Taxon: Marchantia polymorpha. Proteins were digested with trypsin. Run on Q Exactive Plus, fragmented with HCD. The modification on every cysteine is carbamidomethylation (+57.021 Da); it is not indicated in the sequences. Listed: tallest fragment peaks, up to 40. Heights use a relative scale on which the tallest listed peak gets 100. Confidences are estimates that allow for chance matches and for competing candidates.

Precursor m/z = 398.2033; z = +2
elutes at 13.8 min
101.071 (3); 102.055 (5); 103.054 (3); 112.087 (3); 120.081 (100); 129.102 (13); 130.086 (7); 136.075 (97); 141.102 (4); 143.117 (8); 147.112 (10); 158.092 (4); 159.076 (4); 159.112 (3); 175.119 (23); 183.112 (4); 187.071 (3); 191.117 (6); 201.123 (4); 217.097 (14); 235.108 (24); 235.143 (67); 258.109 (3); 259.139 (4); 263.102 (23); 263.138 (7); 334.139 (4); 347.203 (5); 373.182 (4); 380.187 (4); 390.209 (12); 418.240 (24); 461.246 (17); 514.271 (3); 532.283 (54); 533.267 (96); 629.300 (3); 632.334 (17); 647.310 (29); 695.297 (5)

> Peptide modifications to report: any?
None to report.

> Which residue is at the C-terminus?
R, that is, arginine.

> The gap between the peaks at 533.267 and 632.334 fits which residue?
The difference is 99.067, which corresponds to valine (V), residue mass 99.068.

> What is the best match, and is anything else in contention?
YVDAATR
Match confidence: almost certain
Not ruled out: none

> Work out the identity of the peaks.
175.119 y1 +R; 347.203 y3 +AT; 418.240 y4 +A; 533.267 y5 +D; 632.334 y6 +V; 263.138 b2 +YV; 158.092 y1-NH3; 259.139 y2-NH3; 235.143 a2; 159.076 int. DA-CO; 187.071 int. DA; 258.109 int. DAA; 112.087 imm R-NH3; 136.075 imm Y

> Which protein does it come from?
leucine--tRNA ligase (Mp_3g22600, A0AAF6B3N6), residues 427 to 433; it is shared, with other genes numbering 1.

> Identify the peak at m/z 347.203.
Ion y3 is the peak at m/z 347.203: the last 3 residues (ATR), charge 1+.

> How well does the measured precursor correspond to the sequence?
The deviation from the calculated m/z of 398.2034 is -0.3 ppm.

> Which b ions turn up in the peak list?
b2.